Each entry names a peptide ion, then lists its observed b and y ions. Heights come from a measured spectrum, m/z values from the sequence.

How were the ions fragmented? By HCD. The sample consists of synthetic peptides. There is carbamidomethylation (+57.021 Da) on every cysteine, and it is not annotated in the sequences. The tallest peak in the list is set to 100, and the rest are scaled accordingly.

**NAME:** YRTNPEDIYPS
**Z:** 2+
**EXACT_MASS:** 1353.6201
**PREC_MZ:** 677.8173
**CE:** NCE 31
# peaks
203.103, 100 (y2); 366.166, 10 (y3); 381.182, 1 (b6^2)
438.696, 10 (b7^2); 495.238, 4 (b8^2); 535.262, 6 (b4)
761.358, 3 (b6); 876.385, 48 (b7); 989.469, 32 (b8)
1152.532, 47 (b9)
END

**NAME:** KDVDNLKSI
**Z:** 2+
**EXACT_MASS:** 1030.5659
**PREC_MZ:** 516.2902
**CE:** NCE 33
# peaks
132.102, 21 (y1); 219.134, 100 (y2); 244.129, 17 (b2)
343.198, 13 (b3); 347.229, 32 (y3); 407.227, 4 (b7^2)
450.743, 36 (b8^2); 458.225, 21 (b4); 460.313, 6 (y4)
572.267, 11 (b5); 574.356, 6 (y5); 685.352, 60 (b6)
689.383, 8 (y6); 788.451, 11 (y7); 813.446, 40 (b7)
900.479, 4 (b8); 903.478, 21 (y8)
END

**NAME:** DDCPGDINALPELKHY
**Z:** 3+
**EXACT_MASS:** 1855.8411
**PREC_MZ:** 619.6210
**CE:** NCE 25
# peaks
182.081, 6 (y1); 231.061, 7 (b2); 319.140, 5 (y2)
391.092, 21 (b3); 393.711, 5 (y6^2); 542.793, 2 (y9^2)
560.319, 1 (y4); 599.335, 3 (y10^2); 656.848, 2 (y11^2)
685.359, 8 (y12^2); 733.886, 100 (y13^2); 786.414, 19 (y6)
813.901, 10 (y14^2); 887.320, 1 (b8); 899.499, 1 (y7)
958.357, 3 (b9); 1084.579, 1 (y9)
END

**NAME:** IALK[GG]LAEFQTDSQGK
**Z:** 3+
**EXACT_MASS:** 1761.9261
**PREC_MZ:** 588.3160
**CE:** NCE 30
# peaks
147.113, 5 (y1); 185.128, 55 (b2); 204.134, 17 (y2)
298.213, 5 (b3); 318.153, 3 (y6^2); 332.193, 6 (y3)
382.183, 4 (y7^2); 419.225, 26 (y4); 427.261, 32 (b7^2)
455.717, 9 (y8^2); 500.795, 2 (b8^2); 534.252, 32 (y5)
540.350, 21 (b4); 635.299, 100 (y6); 653.434, 11 (b5)
724.472, 10 (b6); 733.368, 28 (y12^2); 763.358, 42 (y7)
789.910, 24 (y13^2); 825.428, 16 (y14^2); 853.514, 26 (b7)
910.427, 31 (y8); 1000.583, 7 (b8); 1039.469, 18 (y9)
1110.506, 25 (y10); 1223.590, 22 (y11)
END

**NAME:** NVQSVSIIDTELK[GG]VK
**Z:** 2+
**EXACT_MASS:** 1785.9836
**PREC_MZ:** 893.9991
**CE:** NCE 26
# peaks
147.113, 6 (y1); 214.119, 20 (b2); 246.181, 7 (y2)
342.177, 31 (b3); 429.209, 21 (b4); 488.319, 10 (y3)
528.278, 11 (b5); 601.403, 9 (y4); 615.310, 7 (b6)
728.394, 4 (b7); 730.446, 5 (y5); 787.443, 21 (y13^2)
831.493, 14 (y6); 836.978, 7 (y14^2); 841.478, 4 (b8)
946.520, 42 (y7); 1059.604, 66 (y8); 1172.688, 26 (y9)
1259.721, 100 (y10); 1358.789, 20 (y11); 1445.821, 29 (y12)
1573.880, 9 (y13)
END

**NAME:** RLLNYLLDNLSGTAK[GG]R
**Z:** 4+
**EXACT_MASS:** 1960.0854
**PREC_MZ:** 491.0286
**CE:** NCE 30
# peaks
175.119, 7 (y1); 249.163, 3 (b4^2); 270.192, 6 (b2)
295.174, 2 (y4^2); 330.695, 2 (b5^2); 383.277, 10 (b3)
387.237, 2 (b6^2); 417.257, 7 (y2); 423.743, 2 (y7^2)
480.765, 4 (y8^2); 488.294, 13 (y3); 497.319, 72 (b4)
538.278, 8 (y9^2); 589.342, 11 (y4); 594.820, 12 (y10^2)
646.363, 51 (y5); 660.383, 100 (b5); 733.395, 85 (y6)
773.467, 24 (b6); 846.479, 12 (y7); 960.522, 6 (y8)
1001.578, 3 (b8); 1075.549, 5 (y9); 1115.621, 3 (b9)
END

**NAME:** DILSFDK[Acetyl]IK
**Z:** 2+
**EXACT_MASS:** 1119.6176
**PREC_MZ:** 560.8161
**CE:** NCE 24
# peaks
147.113, 5 (y1); 229.118, 71 (b2); 260.197, 2 (y2)
342.202, 18 (b3); 429.234, 6 (b4); 430.302, 3 (y3)
446.761, 34 (y7^2); 545.329, 10 (y4); 692.398, 32 (y5)
779.430, 100 (y6); 861.435, 1 (b7); 892.514, 91 (y7)
974.519, 1 (b8)
END

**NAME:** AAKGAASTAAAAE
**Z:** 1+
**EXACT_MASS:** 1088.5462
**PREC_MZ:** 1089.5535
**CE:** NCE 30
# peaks
271.176, 7 (b3); 328.198, 40 (b4); 399.235, 53 (b5)
470.272, 94 (b6); 557.304, 34 (b7); 658.352, 60 (b8)
729.389, 97 (b9); 800.426, 100 (b10); 871.463, 92 (b11)
942.500, 59 (b12); 947.479, 23 (y11)
END

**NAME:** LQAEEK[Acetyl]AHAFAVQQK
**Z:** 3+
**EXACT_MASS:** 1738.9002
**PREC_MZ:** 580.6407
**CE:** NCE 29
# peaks
147.113, 4 (y1); 242.150, 24 (b2); 275.171, 4 (y2)
313.187, 4 (b3); 403.230, 3 (y3); 464.754, 3 (y8^2)
500.272, 4 (y9^2); 502.298, 3 (y4); 571.272, 2 (b5)
573.336, 4 (y5); 585.325, 8 (y10^2); 649.846, 13 (y11^2)
714.367, 16 (y12^2); 720.404, 6 (y6); 741.378, 5 (b6)
749.886, 100 (y13^2); 791.441, 7 (y7); 813.915, 6 (y14^2)
928.500, 7 (y8); 999.537, 6 (y9)
END

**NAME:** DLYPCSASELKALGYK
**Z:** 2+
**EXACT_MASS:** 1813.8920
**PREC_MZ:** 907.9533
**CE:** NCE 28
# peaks
147.113, 2 (y1); 229.118, 12 (b2); 310.176, 1 (y2)
367.198, 5 (y3); 392.182, 4 (b3); 480.282, 2 (y4)
551.319, 3 (y5); 663.840, 4 (y12^2); 679.414, 2 (y6)
712.366, 100 (y13^2); 792.498, 2 (y7); 793.898, 20 (y14^2)
850.440, 1 (y15^2); 1008.572, 3 (y9); 1079.609, 3 (y10)
1166.642, 5 (y11); 1326.672, 2 (y12); 1423.725, 7 (y13)
END

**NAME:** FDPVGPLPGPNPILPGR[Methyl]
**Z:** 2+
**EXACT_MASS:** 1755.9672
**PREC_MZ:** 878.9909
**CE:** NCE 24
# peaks
343.209, 26 (y3); 360.155, 2 (b3); 456.293, 4 (y4)
459.224, 6 (b4); 516.245, 6 (b5); 621.372, 15 (y12^2)
649.883, 42 (y13^2); 666.430, 5 (y6); 726.382, 35 (b7)
747.943, 100 (y15^2); 805.457, 4 (y16^2); 877.525, 6 (y8)
880.456, 2 (b9); 934.547, 2 (y9); 1031.600, 58 (y10)
1091.552, 2 (b11); 1144.684, 2 (y11); 1241.736, 14 (y12)
1298.758, 17 (y13); 1301.689, 2 (b13); 1397.826, 2 (y14)
1414.773, 11 (b14)
END